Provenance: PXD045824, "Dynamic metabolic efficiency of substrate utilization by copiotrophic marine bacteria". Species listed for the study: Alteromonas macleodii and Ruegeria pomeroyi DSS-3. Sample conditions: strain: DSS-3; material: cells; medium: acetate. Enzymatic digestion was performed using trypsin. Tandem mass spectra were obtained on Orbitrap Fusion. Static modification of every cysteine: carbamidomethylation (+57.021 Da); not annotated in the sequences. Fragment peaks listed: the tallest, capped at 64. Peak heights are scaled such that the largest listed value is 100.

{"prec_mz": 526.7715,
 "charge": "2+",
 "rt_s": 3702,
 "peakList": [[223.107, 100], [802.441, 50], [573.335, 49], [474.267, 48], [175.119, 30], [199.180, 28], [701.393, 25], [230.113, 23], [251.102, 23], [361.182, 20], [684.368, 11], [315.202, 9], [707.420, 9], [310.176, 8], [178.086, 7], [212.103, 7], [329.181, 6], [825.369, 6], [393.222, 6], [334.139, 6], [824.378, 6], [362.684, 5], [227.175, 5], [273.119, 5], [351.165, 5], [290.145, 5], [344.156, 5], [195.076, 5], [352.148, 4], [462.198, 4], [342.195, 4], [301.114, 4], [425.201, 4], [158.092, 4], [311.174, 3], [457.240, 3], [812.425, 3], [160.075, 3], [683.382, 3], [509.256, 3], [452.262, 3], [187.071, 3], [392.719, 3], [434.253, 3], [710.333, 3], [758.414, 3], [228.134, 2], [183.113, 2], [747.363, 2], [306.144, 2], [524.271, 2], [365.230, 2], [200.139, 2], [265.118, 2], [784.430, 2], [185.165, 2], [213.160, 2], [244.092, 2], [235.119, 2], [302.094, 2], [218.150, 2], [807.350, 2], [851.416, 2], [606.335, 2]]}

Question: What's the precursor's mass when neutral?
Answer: 1051.528 Da, calculated as (m/z − 1.00728) × 2.

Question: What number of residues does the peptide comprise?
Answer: Length: 9 residues.

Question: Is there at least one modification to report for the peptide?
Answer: The answer is no.

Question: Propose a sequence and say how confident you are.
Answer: SYTQVLADR [0.99]

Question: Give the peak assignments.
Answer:
y1-NH3	158.092
y1	175.119
internal VL-CO	185.165
internal AD	187.071
internal QV-CO	200.139
internal TQ-H2O	212.103
internal VL	213.160
a2	223.107
internal QV	228.134
internal TQ	230.113
b2	251.102
internal YT	265.118
y2-NH3	273.119
y2	290.145
internal TQV-H2O	311.174
internal TQV	329.181
b3-H2O	334.139
y6-H2O++	342.195
y3-NH3	344.156
b3	352.148
y3	361.182
y7-H2O++	392.719
y4-NH3	457.240
b4-H2O	462.198
y4	474.267
y5	573.335
y6-H2O	683.382
y6-NH3	684.368
y6	701.393
y7-H2O	784.430
y7	802.441
Probably mixed in: LLNGEVDYK, 2+, precursor 525.78. Ions: b2 227.175, y2 310.176, y3 425.201, y4 524.271, y6 710.333, y7 824.378